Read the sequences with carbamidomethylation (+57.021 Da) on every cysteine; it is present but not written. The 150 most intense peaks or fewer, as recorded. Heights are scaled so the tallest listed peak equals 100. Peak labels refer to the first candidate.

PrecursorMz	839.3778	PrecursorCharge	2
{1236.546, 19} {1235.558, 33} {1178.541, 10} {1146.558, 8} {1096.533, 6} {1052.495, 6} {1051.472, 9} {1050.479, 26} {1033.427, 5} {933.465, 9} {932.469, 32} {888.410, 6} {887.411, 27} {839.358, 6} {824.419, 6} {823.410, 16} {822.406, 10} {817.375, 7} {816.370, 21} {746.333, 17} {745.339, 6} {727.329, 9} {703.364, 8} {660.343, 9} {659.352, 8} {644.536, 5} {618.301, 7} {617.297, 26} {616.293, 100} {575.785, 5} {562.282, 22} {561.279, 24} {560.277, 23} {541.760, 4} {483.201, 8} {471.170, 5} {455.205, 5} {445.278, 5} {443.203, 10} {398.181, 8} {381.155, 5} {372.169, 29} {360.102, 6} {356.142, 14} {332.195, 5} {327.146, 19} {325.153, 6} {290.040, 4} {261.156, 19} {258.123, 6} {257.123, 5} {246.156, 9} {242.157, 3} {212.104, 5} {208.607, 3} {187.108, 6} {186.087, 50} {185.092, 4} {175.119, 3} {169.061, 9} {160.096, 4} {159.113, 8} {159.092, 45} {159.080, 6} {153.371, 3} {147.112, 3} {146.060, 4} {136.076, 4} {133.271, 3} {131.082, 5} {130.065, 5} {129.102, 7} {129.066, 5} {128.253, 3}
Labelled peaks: y(1)+ at 147.112, y(2)+ at 261.156, y(5)+ at 616.293, y(6)+ at 745.339, y(7)+ at 816.370, y(8)+ at 887.411, y(9)+ at 1050.479, y(11)+ at 1178.541, y(12)+ at 1235.558, b(2)+ at 186.087, b(3)+ at 372.169, b(4)+ at 443.203, y(1)-H2O+ at 129.102, y(6)-H2O+ at 727.329, y(9)-NH3+ at 1033.427, b(2)-NH3+ at 169.061, b(5)-NH3+ at 483.201, AG internal at 129.066, AGGA internal at 257.123, WA internal at 258.123, EPE internal at 356.142, imm(Y) at 136.076, imm(W) at 159.092, imm(W) M+1 at 160.096, y(5)+ M+1 at 617.297, y(5)+ M+2 at 618.301, y(7)+ M+1 at 817.375, y(8)+ M+1 at 888.410
Proposed sequence: GQWAGGAYAAEPEENK - 0.99
Modified residues: none; Elemental formula: C73H104N20O26; Precursor error: -1.2 ppm; Protein match: Pancreas/duodenum homeobox protein 1 (PDX1, P52945); Position in protein: 132-147; Residues whose order the peaks leave open: G1-Q2, G6-A7, P12-E14

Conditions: The origin of the sample is Homo sapiens. enzyme=trypsin. How were the ions fragmented? By HCD.